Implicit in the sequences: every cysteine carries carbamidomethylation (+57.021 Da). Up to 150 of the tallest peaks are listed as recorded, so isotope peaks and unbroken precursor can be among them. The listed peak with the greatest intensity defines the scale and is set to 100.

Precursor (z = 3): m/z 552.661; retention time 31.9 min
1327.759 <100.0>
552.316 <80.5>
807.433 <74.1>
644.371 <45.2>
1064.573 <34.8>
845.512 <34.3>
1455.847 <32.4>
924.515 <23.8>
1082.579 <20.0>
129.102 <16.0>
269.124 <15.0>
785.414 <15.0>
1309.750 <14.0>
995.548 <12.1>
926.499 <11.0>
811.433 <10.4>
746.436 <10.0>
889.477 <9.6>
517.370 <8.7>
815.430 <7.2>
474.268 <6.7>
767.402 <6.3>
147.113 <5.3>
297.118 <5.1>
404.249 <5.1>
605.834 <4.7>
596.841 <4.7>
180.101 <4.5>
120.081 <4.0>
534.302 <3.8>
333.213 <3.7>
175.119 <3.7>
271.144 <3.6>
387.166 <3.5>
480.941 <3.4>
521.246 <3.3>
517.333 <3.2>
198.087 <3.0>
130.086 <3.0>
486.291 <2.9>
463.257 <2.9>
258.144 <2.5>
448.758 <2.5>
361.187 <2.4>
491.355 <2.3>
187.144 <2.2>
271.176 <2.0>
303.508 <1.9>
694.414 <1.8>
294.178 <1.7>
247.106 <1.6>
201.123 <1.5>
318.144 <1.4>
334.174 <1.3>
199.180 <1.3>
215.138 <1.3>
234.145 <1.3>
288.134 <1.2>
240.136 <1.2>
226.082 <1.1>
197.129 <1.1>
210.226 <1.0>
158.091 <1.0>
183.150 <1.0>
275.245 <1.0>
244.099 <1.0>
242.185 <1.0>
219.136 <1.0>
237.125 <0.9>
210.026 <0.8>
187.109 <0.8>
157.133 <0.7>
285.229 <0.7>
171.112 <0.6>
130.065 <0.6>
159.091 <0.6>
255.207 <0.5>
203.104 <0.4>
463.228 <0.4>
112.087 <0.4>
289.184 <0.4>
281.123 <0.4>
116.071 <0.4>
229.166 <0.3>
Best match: SIKPLDRDTLLASVK (secure)
Mods: none
Elemental formula: C73H130N20O23
Calculated monoisotopic mass: 1654.9618 Da
Intensity explained: 27%
Cleavages seen: 7 of 14
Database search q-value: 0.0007
Protein match: Pyruvate dehydrogenase E1 component subunit beta (CHLRE_16g677026v5, A8JBC6)
Protein positions: 267-281
Measured neutral mass: 1654.961 Da
Marked peaks: 1327.759 is y12, 1455.847 is y13, 129.102 is y1-H2O, 1309.750 is y12-H2O, 147.113 is y1, 404.249 is y4, 333.213 is y3, 517.333 is y5, 130.086 is y1-NH3, 463.257 is b8++, 258.144 is int ASV, 201.123 is b2, 112.087 is immonium R-NH3

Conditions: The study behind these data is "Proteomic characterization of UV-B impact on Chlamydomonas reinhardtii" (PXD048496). The sample was taken from Chlamydomonas reinhardtii. Sample conditions: material: cells, membrane-enriched pellet; treatment: UV-B; time: 16 h; medium: High Salt Medium. For digestion, trypsin was used. Instrument for these spectra: Q Exactive HF.